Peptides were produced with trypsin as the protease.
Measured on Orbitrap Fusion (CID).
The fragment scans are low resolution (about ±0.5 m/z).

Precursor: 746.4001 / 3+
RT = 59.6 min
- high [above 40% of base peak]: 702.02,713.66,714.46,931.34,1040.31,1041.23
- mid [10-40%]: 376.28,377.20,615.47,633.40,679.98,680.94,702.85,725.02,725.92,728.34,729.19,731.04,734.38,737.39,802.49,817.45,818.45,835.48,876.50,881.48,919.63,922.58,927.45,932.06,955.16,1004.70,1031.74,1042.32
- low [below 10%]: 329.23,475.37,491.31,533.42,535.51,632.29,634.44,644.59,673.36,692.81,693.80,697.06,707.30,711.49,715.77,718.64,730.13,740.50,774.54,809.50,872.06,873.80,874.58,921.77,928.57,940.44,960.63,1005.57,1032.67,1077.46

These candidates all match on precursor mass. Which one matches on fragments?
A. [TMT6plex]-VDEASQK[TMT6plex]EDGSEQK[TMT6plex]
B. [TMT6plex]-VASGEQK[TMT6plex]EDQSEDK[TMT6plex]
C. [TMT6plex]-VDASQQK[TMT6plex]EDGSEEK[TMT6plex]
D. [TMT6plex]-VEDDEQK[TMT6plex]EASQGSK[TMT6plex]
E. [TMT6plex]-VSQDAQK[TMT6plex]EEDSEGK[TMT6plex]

B fits best. b and y ions matched: 9 for A, 15 for B, 9 for C, 5 for D and 7 for E.

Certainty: 99%
Fragment assignments: 329.23 [b1], 376.28 [y1], 491.31 [y2], 644.59 [b8 2+], 673.36 [b5], 702.02 [b9 2+], 707.30 [y4], 740.50 [precursor-H2O 3+], 809.50 [b11 2+], 817.45 [y5-H2O], 835.48 [y5], 919.63 [y12 2+], 922.58 [b13-H2O 2+], 931.34 [b13 2+], 955.16 [y13 2+]